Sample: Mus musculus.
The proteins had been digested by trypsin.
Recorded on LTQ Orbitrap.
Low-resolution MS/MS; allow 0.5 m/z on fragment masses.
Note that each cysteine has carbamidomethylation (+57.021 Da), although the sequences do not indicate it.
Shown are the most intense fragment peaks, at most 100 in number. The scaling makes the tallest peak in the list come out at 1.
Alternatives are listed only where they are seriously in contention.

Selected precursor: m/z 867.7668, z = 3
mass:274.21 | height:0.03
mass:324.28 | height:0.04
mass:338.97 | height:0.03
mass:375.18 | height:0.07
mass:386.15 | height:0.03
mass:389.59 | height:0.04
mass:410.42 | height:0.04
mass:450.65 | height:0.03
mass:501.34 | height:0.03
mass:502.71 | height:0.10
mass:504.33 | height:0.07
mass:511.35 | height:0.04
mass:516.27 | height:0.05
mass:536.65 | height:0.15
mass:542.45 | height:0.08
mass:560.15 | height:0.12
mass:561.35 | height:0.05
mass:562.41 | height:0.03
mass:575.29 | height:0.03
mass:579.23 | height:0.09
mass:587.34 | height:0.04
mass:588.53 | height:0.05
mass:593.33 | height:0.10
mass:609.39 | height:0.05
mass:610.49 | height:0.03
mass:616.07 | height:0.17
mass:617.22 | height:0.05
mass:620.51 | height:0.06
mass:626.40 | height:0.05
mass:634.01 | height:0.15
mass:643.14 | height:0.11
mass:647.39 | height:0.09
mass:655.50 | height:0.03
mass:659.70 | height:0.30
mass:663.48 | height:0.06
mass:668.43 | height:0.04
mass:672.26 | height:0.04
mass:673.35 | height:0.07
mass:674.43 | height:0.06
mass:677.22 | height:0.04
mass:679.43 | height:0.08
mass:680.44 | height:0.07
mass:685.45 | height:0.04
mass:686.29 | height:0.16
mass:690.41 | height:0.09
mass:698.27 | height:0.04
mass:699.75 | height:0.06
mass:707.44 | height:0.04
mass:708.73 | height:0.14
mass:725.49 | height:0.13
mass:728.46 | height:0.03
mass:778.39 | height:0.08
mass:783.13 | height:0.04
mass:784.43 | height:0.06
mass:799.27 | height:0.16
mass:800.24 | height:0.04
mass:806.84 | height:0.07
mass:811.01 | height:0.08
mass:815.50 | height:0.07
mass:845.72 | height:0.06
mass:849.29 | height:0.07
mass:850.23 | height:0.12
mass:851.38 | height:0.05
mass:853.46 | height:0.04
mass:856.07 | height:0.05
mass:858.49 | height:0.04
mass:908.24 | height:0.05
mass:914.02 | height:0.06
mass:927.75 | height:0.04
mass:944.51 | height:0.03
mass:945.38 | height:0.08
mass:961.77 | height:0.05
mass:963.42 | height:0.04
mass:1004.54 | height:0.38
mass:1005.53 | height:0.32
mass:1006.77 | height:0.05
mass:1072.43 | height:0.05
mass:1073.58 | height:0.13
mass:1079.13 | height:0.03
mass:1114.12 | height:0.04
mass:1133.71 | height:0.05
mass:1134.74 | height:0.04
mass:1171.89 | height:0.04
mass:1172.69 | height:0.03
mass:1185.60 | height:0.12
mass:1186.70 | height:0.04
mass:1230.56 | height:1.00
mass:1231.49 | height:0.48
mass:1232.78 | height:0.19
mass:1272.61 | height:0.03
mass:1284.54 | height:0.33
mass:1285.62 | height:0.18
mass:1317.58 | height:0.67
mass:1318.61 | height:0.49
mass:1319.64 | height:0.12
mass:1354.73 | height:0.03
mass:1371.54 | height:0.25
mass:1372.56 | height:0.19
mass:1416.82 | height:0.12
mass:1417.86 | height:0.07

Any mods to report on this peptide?
No modification to report.

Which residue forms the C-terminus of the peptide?
R (arginine).

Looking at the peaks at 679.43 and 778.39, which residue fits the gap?
Here the gap is 98.96, a match for valine (V) with its residue mass of 99.07.

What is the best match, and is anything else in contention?
CVDGKGPTEQLVSPEPEVYEIVR (almost certain, 99%)

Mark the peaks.
mz,ion
274.21,y2 +VR
516.27,y4 +EI
679.43,y5 +Y
778.39,y6 +V
1004.54,y8 +PE
502.71,y8²⁺
1230.56,y10 +PE
616.07,y10²⁺
1317.58,y11 +S
659.70,y11²⁺
708.73,y12²⁺ +V
1114.12,y20²⁺
375.18,b3 +CVD
560.15,b5 +GK
1072.43,b10
536.65,b10²⁺
1185.60,b11 +L
593.33,b11²⁺
1284.54,b12 +V
643.14,b12²⁺
1371.54,b13 +S
799.27,b15²⁺ +PE
634.01,b12-H2O²⁺
686.29,b13²⁺ or a7
561.35,b5+i
1186.70,b11+i
1231.49,y10+i
1285.62,b12+i
1318.61,y11+i
1372.56,b13+i

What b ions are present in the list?
b3, b5, b10, b11, b12, b13 and b15.

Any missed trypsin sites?
The count is 1, after K5.

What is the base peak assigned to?
m/z 1230.56 represents y10, namely the last 10 residues (PEPEVYEIVR), charge 1+.